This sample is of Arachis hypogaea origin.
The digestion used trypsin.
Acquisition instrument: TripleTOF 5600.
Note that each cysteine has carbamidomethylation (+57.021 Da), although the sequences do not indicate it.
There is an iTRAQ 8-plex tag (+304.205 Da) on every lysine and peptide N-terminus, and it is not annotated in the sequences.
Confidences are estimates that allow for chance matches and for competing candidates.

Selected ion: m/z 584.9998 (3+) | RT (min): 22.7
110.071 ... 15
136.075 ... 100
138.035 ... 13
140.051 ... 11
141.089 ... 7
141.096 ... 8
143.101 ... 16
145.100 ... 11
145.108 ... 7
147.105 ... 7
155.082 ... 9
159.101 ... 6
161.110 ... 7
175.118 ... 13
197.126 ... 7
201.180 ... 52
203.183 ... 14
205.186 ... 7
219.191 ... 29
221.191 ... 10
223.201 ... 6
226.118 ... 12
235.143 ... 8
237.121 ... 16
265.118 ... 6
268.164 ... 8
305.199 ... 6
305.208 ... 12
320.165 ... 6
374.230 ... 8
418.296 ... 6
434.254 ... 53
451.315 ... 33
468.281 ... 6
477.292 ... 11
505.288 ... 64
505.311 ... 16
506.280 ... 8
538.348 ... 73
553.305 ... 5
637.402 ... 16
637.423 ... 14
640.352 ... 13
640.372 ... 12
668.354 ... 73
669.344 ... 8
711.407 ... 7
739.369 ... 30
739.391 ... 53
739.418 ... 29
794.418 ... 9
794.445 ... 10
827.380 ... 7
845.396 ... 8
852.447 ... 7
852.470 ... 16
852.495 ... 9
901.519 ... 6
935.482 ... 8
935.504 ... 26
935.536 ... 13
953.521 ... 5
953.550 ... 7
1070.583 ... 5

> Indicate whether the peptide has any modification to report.
None to report.

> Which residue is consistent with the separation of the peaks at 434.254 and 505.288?
The gap comes to 71.034. The residue that fits is alanine (A), residue mass 71.037.

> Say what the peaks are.
136.075: immonium Y, 668.354: b3, 538.348: y2, 505.288: b2, 739.391: b4, 434.254: b1, 451.315: y1, 935.504: b6-H2O, 237.121: int. TY-CO, 852.470: b5, 637.423: y3, 640.352: a3, 477.292: a2, 901.519: y5, 265.118: int. TY, 953.521: b6

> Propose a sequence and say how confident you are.
EAYALTYVSK [0.99]

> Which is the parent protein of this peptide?
isoflavone 7-O-methyltransferase (Ahy_A08g040902, A0A445C0Y9), residues 111 to 120 (shared; other genes: 2).

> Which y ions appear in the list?
y1, y2, y3 and y5.